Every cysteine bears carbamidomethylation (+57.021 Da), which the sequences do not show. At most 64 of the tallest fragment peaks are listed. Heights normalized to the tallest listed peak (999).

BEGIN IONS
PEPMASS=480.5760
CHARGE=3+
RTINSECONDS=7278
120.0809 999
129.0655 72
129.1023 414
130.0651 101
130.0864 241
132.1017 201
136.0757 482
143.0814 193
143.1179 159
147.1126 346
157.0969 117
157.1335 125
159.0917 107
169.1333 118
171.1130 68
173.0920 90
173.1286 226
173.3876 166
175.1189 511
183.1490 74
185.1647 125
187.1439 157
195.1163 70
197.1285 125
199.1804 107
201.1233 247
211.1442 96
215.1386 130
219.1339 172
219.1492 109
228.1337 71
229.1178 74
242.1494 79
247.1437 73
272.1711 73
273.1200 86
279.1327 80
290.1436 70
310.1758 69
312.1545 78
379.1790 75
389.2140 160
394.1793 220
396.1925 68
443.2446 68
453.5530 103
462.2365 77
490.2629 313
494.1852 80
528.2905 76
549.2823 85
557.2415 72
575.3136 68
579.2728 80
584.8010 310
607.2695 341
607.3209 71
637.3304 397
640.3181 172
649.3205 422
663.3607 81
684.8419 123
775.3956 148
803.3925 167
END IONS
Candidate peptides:
1. AAEAEIPVFTVDR, carrying a sodium ion in place of a proton (+21.982 Da) at an undetermined site (prob. 0.90)
Neutral mass: 1438.706 Da
Fragment matches: Imm-F = 120.0809, b2 = 143.0814, internal PV-CO = 169.1333, internal TV-CO = 173.1286, y1 = 175.1189, internal IP-CO = 183.1490, internal PV = 197.1285, internal TV = 201.1233, internal IP = 211.1442, internal VF-CO = 219.1492, internal VF = 247.1437, y2-NH3 = 273.1200, y2 = 290.1436, y3 = 389.2140, y4 = 490.2629, b5 = 494.1852, y9++ = 549.2823, a6 = 579.2728, y10++ = 584.8010, b6 = 607.2695, y5 = 637.3304, y11-H2O++ = 640.3181, y11++ = 649.3205, y12++ = 684.8419, a8 = 775.3956, b8 = 803.3925

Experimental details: The sample: organism: human gut microbiota; material: fecal microbes (stool). Protease used: trypsin. Precursors were fragmented using HCD; instrument: Orbitrap Fusion.